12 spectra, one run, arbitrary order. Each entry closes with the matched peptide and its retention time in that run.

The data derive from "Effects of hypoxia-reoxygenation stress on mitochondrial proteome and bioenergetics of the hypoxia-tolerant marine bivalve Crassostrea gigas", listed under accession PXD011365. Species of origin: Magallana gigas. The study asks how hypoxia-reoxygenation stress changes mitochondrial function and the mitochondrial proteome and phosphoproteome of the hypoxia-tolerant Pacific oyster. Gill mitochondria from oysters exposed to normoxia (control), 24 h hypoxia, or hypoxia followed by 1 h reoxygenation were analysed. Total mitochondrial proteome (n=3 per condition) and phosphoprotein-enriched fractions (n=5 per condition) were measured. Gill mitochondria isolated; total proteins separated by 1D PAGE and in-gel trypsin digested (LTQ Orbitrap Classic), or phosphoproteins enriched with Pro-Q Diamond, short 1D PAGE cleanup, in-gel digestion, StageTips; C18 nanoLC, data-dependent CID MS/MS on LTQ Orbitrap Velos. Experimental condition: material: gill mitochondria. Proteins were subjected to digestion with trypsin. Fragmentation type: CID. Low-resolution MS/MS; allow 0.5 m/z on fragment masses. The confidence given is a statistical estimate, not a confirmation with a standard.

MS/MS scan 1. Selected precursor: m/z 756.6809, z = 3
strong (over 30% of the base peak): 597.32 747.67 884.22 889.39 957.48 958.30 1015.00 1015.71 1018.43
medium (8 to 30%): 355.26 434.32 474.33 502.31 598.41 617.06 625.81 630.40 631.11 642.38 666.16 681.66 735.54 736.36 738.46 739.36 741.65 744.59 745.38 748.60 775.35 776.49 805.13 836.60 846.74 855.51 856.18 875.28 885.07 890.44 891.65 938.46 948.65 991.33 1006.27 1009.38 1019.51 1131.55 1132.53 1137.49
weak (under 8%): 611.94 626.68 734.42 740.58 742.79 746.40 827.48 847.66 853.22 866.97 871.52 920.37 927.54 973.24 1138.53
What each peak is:
434.32  y3 +MQR
597.32  y4 +Y
889.39  y6 +EY
1018.43  y7 +E
1131.55  y8 +L
630.40  y9++ +K
666.16  y10++ +A
747.67  y11++ +Y
805.13  y12++ +D
855.51  y13++ +T
884.22  y14++ +G
957.48  y15++ +F
1015.00  y16++ +D
355.26  b3 +[Gln->pyro-Glu]-QKD
502.31  b4 +F
775.35  b7 +GTD
938.46  b8 +Y
1009.38  b9 +A
1137.49  b10 +K
625.81  b11++ +L
836.60  b14++ +EEY
871.52  y6-H2O
948.65  y15-H2O++
642.38  b6-H2O
920.37  b8-H2O
617.06  b11-H2O++
827.48  b14-H2O++
598.41  y4 isotope
776.49  b7 isotope
890.44  y6 isotope
1019.51  y7 isotope
1132.53  y8 isotope
1138.53  b10 isotope
Best hit: [Gln->pyro-Glu]-QKDFGTDYAKLEEYYMQR
How sure: very strong, 99%
tR = 66.6 min

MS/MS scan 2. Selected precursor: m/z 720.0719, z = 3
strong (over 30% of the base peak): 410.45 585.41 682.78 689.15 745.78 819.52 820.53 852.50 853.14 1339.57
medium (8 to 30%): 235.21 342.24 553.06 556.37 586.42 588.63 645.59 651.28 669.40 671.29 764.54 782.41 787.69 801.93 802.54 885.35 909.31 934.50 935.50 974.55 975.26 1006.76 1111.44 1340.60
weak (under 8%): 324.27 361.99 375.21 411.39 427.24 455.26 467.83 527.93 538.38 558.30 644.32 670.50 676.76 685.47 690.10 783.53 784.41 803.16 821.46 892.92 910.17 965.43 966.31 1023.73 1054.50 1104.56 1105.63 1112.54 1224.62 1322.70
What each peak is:
375.21  y3 +VEK
585.41  y5 +PI
819.52  y7 +PH
410.45  y7++
934.50  y8 +D
467.83  y8++
1104.56  y10 +GL
553.06  y10++
588.63  y11++ +A
645.59  y12++ +N
689.15  y13++ +S
745.78  y14++ +I
801.93  y15++ +I
852.50  y16++ +T
909.31  y17++ +L
974.55  y18++ +M
682.78  y19+++ +P
342.24  b3 +LPM
455.26  b4 +L
669.40  b6 +TI
782.41  b7 +I
1054.50  b10 +SNA
527.93  b10++
1224.62  b12 +GL
787.69  b15++ +DPH
1006.76  b19++
324.27  b3-H2O
538.38  b5-H2O
764.54  b7-H2O
1322.70  b13-NH3
427.24  a4
556.37  b5 or b11++
586.42  y5 isotope
783.53  b7 isotope
820.53  y7 isotope
935.50  y8 isotope
Best hit: LPMLTIISNAGLDPHPIVEK
How sure: very strong, 99%
tR = 72.8 min

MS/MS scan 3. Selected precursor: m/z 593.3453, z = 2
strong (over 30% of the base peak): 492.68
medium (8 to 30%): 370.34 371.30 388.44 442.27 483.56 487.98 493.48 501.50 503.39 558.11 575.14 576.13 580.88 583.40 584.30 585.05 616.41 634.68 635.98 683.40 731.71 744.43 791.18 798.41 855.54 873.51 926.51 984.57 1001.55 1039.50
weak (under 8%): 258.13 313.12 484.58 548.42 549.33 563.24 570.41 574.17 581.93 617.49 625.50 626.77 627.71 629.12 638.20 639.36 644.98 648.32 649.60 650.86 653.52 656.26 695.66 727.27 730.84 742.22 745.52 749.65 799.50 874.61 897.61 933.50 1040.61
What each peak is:
503.39  y4
616.41  y5 +L
744.43  y6 +K
873.51  y7 +E
1001.55  y8 +Q
501.50  y8++
558.11  y9++ +I
313.12  b3 +AIQ
442.27  b4 +E
570.41  b5 +K
683.40  b6 +L
798.41  b7 +D
926.51  b8 +Q
1039.50  b9 +L
370.34  y3-H2O
371.30  y3-NH3
984.57  y8-NH3
492.68  y8-H2O++
584.30  p-H2O++
617.49  y5 isotope
745.52  y6 isotope
799.50  b7 isotope
874.61  y7 isotope
1040.61  b9 isotope
Best hit: AIQEKLDQLK
How sure: very strong, 99%
tR = 30.7 min

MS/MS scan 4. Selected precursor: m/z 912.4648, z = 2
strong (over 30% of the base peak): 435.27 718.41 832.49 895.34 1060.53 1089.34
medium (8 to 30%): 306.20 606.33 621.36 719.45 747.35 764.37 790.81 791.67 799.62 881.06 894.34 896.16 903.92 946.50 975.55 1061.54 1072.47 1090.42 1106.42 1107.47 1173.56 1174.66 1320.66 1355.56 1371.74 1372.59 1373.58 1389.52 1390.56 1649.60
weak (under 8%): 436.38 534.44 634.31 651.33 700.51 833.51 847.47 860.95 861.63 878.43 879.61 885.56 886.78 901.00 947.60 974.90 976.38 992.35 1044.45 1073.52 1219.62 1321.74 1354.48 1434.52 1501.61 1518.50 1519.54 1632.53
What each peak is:
306.20  y2 +MR
435.27  y3 +E
534.44  y4 +V
621.36  y5 +S
718.41  y6 +P
832.49  y7 +N
946.50  y8 +N
1060.53  y9 +N
1173.56  y10 +L
1320.66  y11 +F
799.62  y13++ +YN
651.33  b5
764.37  b6 +L
878.43  b7 +N
700.51  y6-H2O
634.31  b5-NH3
747.35  b6-NH3
861.63  b7-NH3
975.55  b8-NH3
1371.74  b12-H2O
436.38  y3 isotope
719.45  y6 isotope
833.51  y7 isotope
947.60  y8 isotope
976.38  b8-NH3 isotope
1061.54  y9 isotope
1174.66  y10 isotope
1321.74  y11 isotope
Best hit: ILYNFLNNNPSVEMR
How sure: very strong, 99%
tR = 64.9 min

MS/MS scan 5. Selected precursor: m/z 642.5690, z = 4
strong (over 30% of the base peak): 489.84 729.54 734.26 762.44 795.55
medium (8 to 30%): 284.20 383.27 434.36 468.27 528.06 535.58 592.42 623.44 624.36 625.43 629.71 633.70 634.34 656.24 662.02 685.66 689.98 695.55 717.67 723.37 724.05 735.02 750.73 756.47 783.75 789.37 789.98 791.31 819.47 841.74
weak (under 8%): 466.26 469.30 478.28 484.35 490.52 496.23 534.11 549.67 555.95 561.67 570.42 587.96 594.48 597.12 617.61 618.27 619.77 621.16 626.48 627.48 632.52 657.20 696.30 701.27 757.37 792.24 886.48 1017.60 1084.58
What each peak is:
819.47  y7
535.58  y9++ +SY
685.66  y13++
734.26  y14++ +P
489.84  y14+++
791.31  y15++ +N
841.74  y16++ +T
623.44  y18+++ +GE
662.02  y19+++ +D
695.55  y20+++ +T
762.44  y22+++ +VT
284.20  b3 +IAV
383.27  b4 +V
484.35  b5 +T
886.48  b9
466.26  b5-H2O
Best hit: IAVVTTDGETNPGGADSYTKEEGKK
How sure: very strong, 99%
tR = 32.2 min

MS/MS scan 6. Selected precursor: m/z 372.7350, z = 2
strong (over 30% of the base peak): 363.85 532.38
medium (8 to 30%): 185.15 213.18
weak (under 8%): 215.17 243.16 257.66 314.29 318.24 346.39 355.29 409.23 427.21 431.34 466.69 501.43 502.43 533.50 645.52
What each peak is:
318.24  y3 +GNK
431.34  y4 +L
532.38  y5 +T
645.52  y6 +L
213.18  b2 +VL
314.29  b3 +T
243.16  y2-H2O
409.23  b4-H2O
185.15  a2
363.85  p-H2O++
533.50  y5 isotope
Best hit: VLTLGNK
How sure: very strong, 98%
tR = 19.7 min

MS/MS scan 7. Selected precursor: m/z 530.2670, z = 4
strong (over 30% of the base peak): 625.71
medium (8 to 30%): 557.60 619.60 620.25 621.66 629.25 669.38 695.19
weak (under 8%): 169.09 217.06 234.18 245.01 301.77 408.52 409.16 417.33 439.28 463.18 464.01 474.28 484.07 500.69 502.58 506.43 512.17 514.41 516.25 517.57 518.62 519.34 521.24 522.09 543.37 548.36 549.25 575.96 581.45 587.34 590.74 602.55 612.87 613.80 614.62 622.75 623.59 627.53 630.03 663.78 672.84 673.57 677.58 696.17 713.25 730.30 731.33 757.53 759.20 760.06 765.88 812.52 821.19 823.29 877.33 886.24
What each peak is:
234.18  y2 +SK
484.07  y9++
557.60  y10++ +F
621.66  y11++ +Q
695.19  y12++ +F
625.71  y16+++
669.38  y17+++ +M
245.01  b2 +LM
474.28  b4 +DN
730.30  b6 +QQ
629.25  b16+++
713.25  b6-NH3
731.33  b6 isotope
Best hit: LMDNQQFQFGHALKPESK
How sure: very strong, 99%
tR = 44.8 min

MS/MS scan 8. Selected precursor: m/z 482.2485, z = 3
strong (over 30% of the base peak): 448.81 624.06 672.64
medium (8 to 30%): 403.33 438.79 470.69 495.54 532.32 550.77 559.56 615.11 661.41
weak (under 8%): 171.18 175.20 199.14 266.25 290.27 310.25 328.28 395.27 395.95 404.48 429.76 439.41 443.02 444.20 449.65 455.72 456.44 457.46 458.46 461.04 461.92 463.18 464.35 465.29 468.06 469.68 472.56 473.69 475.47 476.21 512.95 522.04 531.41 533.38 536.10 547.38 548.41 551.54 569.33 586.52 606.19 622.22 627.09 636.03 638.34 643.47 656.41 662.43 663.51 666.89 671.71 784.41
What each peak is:
175.20  y1 +R
290.27  y2 +D
403.33  y3 +L
532.32  y4 +E
661.41  y5 +E
395.27  y6++ +K
438.79  y7++ +S
495.54  y8++ +I
559.56  y9++ +Q
624.06  y10++ +E
672.64  y11++ +P
199.14  b2 +TP
569.33  b5 +EQI
656.41  b6 +S
784.41  b7 +K
457.46  b8++ +E
636.03  b11++ +ELD
615.11  y10-H2O++
310.25  b3-H2O
171.18  a2
550.77  y9-NH3++ or y9-H2O++
404.48  y3 isotope
533.38  y4 isotope
662.43  y5 isotope
Best hit: TPEQISKEELDR
How sure: very strong, 99%
tR = 27.6 min

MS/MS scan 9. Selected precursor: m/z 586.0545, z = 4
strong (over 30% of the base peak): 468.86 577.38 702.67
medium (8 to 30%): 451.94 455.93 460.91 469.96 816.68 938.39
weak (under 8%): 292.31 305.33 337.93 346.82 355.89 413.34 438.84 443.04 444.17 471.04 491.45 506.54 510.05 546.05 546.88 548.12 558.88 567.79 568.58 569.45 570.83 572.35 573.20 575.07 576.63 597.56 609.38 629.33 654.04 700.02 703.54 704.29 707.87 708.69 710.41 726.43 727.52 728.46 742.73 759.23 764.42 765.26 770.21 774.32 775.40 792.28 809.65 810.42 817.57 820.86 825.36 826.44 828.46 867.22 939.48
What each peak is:
597.56  y10++
654.04  y11++ +I
702.67  y12++ +P
468.86  y12+++
759.23  y13++ +I
816.68  y14++ +D
867.22  y15++ +T
825.36  b7
413.34  b7++
938.39  b8 +I
575.07  b10++ +PI
460.91  b8-H2O++
826.44  b7 isotope
939.48  b8 isotope
Best hit: YKDTTTDIPIVIGDEEFRTK
How sure: very strong, 99%
tR = 56.3 min

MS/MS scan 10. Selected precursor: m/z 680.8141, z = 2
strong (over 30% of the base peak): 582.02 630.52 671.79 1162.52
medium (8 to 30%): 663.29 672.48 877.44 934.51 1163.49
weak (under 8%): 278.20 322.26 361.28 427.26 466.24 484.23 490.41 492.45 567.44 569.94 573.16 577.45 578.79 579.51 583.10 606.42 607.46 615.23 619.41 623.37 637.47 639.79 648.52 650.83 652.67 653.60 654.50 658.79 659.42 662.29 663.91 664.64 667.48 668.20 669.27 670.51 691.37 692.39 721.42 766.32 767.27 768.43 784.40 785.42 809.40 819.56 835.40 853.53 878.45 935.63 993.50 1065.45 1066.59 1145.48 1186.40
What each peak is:
490.41  y3 +WER
577.45  y4 +S
691.37  y5 +N
877.44  y6 +W
934.51  y7 +G
1065.45  y8 +M
1162.52  y9 +P
582.02  y9++
630.52  y10++ +P
427.26  b4
484.23  b5 +G
784.40  b7 +WN
1186.40  b10 +SWE
278.20  b3-H2O
466.24  b5-H2O
671.79  p-H2O++
692.39  y5 isotope
785.42  b7 isotope
878.45  y6 isotope
935.63  y7 isotope
1066.59  y8 isotope
1163.49  y9 isotope
Best hit: TPPMGWNSWER
How sure: strong, 90%
tR = 52.0 min

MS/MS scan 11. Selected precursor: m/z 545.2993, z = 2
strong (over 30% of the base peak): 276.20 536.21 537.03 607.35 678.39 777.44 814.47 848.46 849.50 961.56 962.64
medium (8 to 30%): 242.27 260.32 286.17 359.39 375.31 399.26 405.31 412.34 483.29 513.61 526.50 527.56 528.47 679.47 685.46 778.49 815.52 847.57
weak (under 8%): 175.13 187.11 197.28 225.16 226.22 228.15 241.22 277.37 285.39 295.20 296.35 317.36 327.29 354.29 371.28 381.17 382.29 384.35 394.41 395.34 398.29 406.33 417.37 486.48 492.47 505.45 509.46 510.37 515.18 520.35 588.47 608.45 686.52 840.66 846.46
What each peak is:
175.13  y1 +R
276.20  y2 +T
405.31  y3 +E
520.35  y4 +D
607.35  y5 +S
678.39  y6 +A
777.44  y7 +V
848.46  y8 +A
961.56  y9 +L
242.27  b2 +KL
412.34  b4 +AV
483.29  b5 +A
685.46  b7 +SD
814.47  b8 +E
225.16  b2-NH3
394.41  b4-H2O
395.34  b4-NH3
285.39  a3
384.35  a4
536.21  p-H2O++
406.33  y3 isotope
608.45  y5 isotope
679.47  y6 isotope
686.52  b7 isotope
778.49  y7 isotope
815.52  b8 isotope
849.50  y8 isotope
962.64  y9 isotope
Best hit: KLAVASDETR
How sure: very strong, 99%
tR = 7.1 min

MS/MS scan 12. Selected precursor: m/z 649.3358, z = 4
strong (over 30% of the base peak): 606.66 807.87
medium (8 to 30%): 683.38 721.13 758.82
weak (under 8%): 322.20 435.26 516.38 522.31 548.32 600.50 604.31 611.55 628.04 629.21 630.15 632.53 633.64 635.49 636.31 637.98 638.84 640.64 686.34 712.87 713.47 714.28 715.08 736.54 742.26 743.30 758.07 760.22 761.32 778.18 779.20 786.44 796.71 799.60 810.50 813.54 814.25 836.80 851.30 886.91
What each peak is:
796.71  y14++
606.66  y16+++ +PK
683.38  y18+++ +DD
721.13  y19+++ +I
758.82  y20+++ +L
807.87  y21+++ +M[Oxidation]
548.32  b5
778.18  b7 +DD
760.22  b7-H2O
761.32  b7-H2O isotope
779.20  b7 isotope
Best hit: SSM[Oxidation]LIDDPKYSWLKDLGLGPTNK
How sure: very strong, 99%
tR = 73.2 min